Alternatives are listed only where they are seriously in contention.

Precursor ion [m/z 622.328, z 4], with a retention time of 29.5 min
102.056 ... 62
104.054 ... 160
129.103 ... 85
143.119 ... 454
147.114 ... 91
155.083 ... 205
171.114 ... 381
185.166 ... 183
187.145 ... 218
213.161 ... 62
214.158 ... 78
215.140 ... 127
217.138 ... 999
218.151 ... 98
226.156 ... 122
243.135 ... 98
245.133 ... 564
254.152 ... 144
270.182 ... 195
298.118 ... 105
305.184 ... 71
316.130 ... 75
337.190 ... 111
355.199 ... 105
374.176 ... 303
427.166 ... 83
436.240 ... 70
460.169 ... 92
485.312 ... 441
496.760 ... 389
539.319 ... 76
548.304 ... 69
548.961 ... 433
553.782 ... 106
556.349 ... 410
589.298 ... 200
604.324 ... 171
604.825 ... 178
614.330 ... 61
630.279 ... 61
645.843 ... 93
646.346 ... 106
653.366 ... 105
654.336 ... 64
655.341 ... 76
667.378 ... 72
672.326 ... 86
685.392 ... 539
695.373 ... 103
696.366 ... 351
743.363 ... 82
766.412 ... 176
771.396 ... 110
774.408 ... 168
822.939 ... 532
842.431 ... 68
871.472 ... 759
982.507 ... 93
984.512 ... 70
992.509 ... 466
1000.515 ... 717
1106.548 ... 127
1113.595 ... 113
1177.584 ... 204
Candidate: AVVIDDTGAPGVTIANPEAFKDASK - 99%
Elemental formula: C109H176N28O38
Bond coverage: 15 of 24
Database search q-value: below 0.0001
Order taken from the database: A1-V2, I4-G8, G11-V12, P17-E18, K21-D22, A23-S24
Marked peaks:
* 102.06 = imm(E)
* 129.10 = y1-H2O
* 143.12 = a2
* 147.11 = y1
* 171.11 = b2
* 254.15 = internal-PGV
* 270.18 = b3
* 305.18 = y3
* 355.20 = internal-PGVT
* 496.76 = y9++
* 539.32 = internal-PGVTIA
* 548.30 = y5
* 548.96 = y16+++
* 553.78 = y10++
* 589.30 = y11++
* 645.84 = y12++
* 646.35 = y12++ iso1
* 695.37 = y6
* 696.37 = y13++
* 766.41 = y7
* 771.40 = b8
* 774.41 = y15++
* 822.94 = y16++
* 842.43 = b9
* 992.51 = y9
* 1106.55 = y10
* 1177.58 = y11
Probable second peptide in the scan: MLEWEAPAVAK/2 at m/z 622.83, with y2 218.15, b2 245.13, b3 374.18, y5 485.31, y6 556.35, y7 685.39, y8 871.47, y9 1000.52, y10 1113.60

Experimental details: Sample conditions: material: cells; genotype: wild type; treatment: electron donor: methanol; dose: 20 mM; medium: sulfate basal medium with cobalt and vitamin B12; time: mid-exponential phase. Proteins were cut into peptides with trypsin. The measurements used Orbitrap Exploris 480 as the mass spectrometer and HCD for fragmentation.